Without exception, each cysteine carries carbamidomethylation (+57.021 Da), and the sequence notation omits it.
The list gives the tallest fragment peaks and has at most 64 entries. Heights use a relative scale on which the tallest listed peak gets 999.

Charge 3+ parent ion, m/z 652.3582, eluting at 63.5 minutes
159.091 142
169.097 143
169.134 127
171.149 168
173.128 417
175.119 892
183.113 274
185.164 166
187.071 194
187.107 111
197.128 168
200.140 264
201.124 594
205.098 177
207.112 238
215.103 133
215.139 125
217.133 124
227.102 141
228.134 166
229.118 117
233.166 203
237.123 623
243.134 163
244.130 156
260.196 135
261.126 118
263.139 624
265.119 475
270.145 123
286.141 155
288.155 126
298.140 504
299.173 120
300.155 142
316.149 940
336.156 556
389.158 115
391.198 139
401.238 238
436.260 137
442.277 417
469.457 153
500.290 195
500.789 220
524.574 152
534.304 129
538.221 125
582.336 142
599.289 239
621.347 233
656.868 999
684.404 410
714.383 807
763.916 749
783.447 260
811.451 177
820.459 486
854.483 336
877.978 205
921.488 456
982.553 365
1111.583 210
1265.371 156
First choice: ISDLVDALEQATTRPAVR, probability 0.99
Modifications: none
Matched intensity: 62%
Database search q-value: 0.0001
From protein: Ribosomal RNA-processing protein 1 (MMYC01_200902, A0A175WGM3)
Protein positions: 233-250
Organism: Madurella mycetomatis
Measured neutral mass: 1954.053 Da
Order not shown by the fragments: L8-E9, A11-R14, P15-V17
Peak identities:
| m/z | ion |
|---|---|
| 169.097 | int PA |
| 173.128 | a2 |
| 175.119 | y1 |
| 183.113 | b2-H2O |
| 187.071 | int DA |
| 187.107 | int VD-CO |
| 201.124 | b2 |
| 215.103 | int VD |
| 215.139 | int LE-CO |
| 229.118 | int DL |
| 243.134 | int LE |
| 286.141 | int VDA |
| 288.155 | a3 |
| 298.140 | b3-H2O |
| 300.155 | int DAL |
| 316.149 | b3 |
| 436.260 | y8^2 |
| 442.277 | y4 |
| 500.290 | y9^2 |
| 500.789 | y9^2 isotope |
| 621.347 | y11^2 |
| 656.868 | y12^2 |
| 714.383 | y13^2 |
| 763.916 | y14^2 |
| 783.447 | y7-NH3 |
| 811.451 | y15-H2O^2 |
| 820.459 | y15^2 |
| 854.483 | y8-NH3 |
| 877.978 | y16^2 |
| 921.488 | y17^2 |
| 982.553 | y9-NH3 |
| 1111.583 | y10-NH3 |

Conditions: The sample was taken from Madurella mycetomatis. The sample: strain: MM55; material: mycelia; treatment: iron limitation; time: 7 days; medium: iron-deplete yeast nitrogen base with glucose and glutamine, pH 6.5; extract: SDS lysate, FASP tryptic digest. The peptides result from digestion with trypsin. MS2 spectra: HCD, acquired on Q Exactive.